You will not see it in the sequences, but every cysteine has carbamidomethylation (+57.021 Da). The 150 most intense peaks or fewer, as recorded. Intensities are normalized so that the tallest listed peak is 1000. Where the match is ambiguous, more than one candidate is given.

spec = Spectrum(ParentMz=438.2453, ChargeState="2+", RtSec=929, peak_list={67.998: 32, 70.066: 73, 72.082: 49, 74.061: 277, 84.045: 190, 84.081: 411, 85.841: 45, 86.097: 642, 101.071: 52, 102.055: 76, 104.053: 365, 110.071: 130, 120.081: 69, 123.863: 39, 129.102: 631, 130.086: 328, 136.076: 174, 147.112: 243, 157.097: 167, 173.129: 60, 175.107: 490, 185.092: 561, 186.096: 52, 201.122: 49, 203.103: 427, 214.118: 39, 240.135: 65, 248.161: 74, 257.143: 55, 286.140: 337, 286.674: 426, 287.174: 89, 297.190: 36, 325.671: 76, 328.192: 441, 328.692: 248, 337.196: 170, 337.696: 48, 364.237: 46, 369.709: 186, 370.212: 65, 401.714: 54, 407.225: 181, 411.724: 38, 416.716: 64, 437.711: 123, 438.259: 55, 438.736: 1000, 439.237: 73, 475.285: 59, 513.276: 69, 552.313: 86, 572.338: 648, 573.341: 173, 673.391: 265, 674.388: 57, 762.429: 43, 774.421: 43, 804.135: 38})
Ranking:
- TTTPGGLTK [0.99]
Mods: none; Chemical formula: C37H66N10O14; Theoretical neutral mass: 874.4760 Da; Intensity explained: 65%; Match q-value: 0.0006; From protein: GH18 domain-containing protein (PSYICH_LOCUS14919, A0A9P0D8C6); Precursor neutral mass: 874.476 Da; Stretches of unproven order: G5-L7
Matched peaks: 147.112 [y1], 248.161 [y2], 475.285 [y5], 572.338 [y6], 286.674 [y6^2], 673.391 [y7], 337.196 [y7^2], 203.103 [b2], 129.102 [y1-H2O], 130.086 [y1-NH3], 201.122 [y4-NH3^2], 328.192 [y7-H2O^2], 185.092 [b2-H2O], 286.140 [b3-H2O], 74.061 [a1], 175.107 [a2], 70.066 [immonium P], 84.081 [immonium K-NH3], 86.097 [immonium L/I], 186.096 [b2-H2O iso1], 287.174 [y6^2 iso1], 328.692 [y7-H2O^2 iso1], 337.696 [y7^2 iso1], 573.341 [y6 iso1]

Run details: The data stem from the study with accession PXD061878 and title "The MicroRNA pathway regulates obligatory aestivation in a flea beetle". The sample derives from Psylliodes chrysocephalus. Sample details: material: whole body, adult females (pool of 4). For digestion, trypsin was used. Run on Q Exactive, fragmented with HCD.